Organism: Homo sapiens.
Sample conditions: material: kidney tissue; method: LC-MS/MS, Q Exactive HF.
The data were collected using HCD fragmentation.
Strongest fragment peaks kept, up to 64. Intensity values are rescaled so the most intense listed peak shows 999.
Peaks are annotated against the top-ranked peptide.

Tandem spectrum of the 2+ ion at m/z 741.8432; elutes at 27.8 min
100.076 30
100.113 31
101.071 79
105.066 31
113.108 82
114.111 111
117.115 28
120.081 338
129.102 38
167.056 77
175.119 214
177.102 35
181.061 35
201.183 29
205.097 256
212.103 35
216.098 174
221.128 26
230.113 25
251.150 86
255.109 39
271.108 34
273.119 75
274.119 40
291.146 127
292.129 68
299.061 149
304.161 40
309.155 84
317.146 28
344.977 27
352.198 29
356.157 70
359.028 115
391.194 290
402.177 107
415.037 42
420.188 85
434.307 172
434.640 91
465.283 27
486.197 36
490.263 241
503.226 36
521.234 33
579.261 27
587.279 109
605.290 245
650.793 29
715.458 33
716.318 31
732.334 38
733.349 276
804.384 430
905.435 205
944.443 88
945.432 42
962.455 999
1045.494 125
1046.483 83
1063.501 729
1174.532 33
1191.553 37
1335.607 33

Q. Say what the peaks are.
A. 101.07 -> imm(Q), 120.08 -> imm(F), 175.12 -> y(1), 177.10 -> a(2), 205.10 -> b(2), 212.10 -> internal QT-H2O, 216.10 -> internal SQ, 230.11 -> internal QT, 255.11 -> internal GSQ-H2O, 273.12 -> internal GSQ, 274.12 -> b(3)-H2O, 292.13 -> b(3), 304.16 -> y(2), 317.15 -> internal SQT, 391.19 -> y(3), 402.18 -> b(4)-H2O, 420.19 -> b(4), 490.26 -> y(4), 503.23 -> b(5)-H2O, 521.23 -> b(5), 587.28 -> y(5)-H2O, 605.29 -> y(5), 716.32 -> y(6)-NH3, 732.33 -> b(8)-H2O, 733.35 -> y(6), 804.38 -> y(7), 905.44 -> y(8), 944.44 -> y(9)-H2O, 945.43 -> y(9)-NH3, 962.46 -> y(9), 1045.49 -> y(10)-H2O, 1046.48 -> y(10)-NH3, 1063.50 -> y(10), 1174.53 -> y(11)-NH3, 1191.55 -> y(11), 1335.61 -> y(13)

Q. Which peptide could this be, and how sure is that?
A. FGSQTGTAQDVSER (99%)

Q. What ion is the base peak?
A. Assignment for m/z 962.455: y(9), i.e. the last 9 residues (GTAQDVSER), charge 1+.

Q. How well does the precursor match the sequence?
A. The theoretical value, m/z 741.8446, yields a relative error of -1.9 ppm.

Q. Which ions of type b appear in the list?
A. b2, b3, b4 and b5.

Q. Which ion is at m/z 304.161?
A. m/z 304.161 is identified as y(2), representing the last 2 residues (ER), charge 1+.